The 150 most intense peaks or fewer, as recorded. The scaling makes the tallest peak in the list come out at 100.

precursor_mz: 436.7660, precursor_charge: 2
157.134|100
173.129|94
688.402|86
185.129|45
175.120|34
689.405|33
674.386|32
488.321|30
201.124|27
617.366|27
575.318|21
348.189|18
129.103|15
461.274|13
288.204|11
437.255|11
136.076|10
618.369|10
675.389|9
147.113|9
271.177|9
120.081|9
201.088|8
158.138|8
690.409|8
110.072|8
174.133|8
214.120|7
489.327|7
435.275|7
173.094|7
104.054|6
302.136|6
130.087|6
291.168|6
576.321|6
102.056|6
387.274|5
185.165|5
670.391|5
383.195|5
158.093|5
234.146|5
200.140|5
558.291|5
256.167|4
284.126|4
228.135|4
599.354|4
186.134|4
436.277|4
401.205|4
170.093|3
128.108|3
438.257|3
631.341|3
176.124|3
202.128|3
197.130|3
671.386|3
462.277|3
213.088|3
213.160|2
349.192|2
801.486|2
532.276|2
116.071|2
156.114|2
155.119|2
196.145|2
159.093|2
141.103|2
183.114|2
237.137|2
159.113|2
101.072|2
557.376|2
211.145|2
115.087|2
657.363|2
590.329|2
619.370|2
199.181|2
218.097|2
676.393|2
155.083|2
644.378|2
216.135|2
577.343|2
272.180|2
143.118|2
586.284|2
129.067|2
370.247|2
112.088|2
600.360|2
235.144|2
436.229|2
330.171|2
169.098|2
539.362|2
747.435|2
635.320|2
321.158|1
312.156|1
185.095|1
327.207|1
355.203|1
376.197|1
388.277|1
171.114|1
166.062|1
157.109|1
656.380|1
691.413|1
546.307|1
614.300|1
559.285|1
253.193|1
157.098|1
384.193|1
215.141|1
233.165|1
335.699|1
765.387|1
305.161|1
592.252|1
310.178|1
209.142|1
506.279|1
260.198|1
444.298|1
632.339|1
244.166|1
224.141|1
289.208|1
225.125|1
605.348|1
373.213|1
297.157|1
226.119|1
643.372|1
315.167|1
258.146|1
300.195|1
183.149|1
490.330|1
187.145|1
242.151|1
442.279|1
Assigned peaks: y1 (175.120); y2 (288.204); y3 (387.274); y4 (488.321); y5 (617.366); y6 (688.402); y7 (801.486); b2 (185.129); b3 (256.167); y1-H2O (157.109); y1-NH3 (158.093); y2-NH3 (271.177); y3-NH3 (370.247); y5-H2O (599.354); y6-H2O (670.391); y6-H2O^2 (335.699); a2 (157.134); internal AE-CO (173.094); internal TV-CO (173.129); internal TV-H2O (183.114); internal VI-CO (185.165); internal AE (201.088); internal TV (201.124); internal VI (213.160); internal AET-H2O (284.126); internal AET (302.136); internal AETV (401.205); Imm-E (102.056); Imm-R-NH3 (112.088); a2 13C (158.138); internal TV-CO 13C (174.133); y1 13C (176.124); b2 13C (186.134); internal TV 13C (202.128); y2-NH3 13C (272.180); y2 13C (289.208); y3 13C (388.277); y4 13C (489.327); y4 13C2 (490.330); y5-H2O 13C (600.360); y5 13C (618.369); y5 13C2 (619.370); y6 13C (689.405); y6 13C2 (690.409); y6 13C3 (691.413)
Proposed peptide: ALAETVIR
Certainty: almost certain
Alternatives: none
Formula: C38H69N11O12; Calculated monoisotopic mass: 871.5127 Da; Mass error: +5.4 ppm; Backbone bonds with an ion: 7 of 7; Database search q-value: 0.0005; Organism: Candida albicans; Residues whose order the peaks leave open: none

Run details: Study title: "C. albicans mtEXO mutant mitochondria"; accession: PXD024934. The sample was sourced from Candida albicans. Sample details: material: isolated mitochondria; extract: FASP trypsin digest. Protein cleavage by trypsin. Spectra were recorded on LTQ Orbitrap Elite using HCD fragmentation.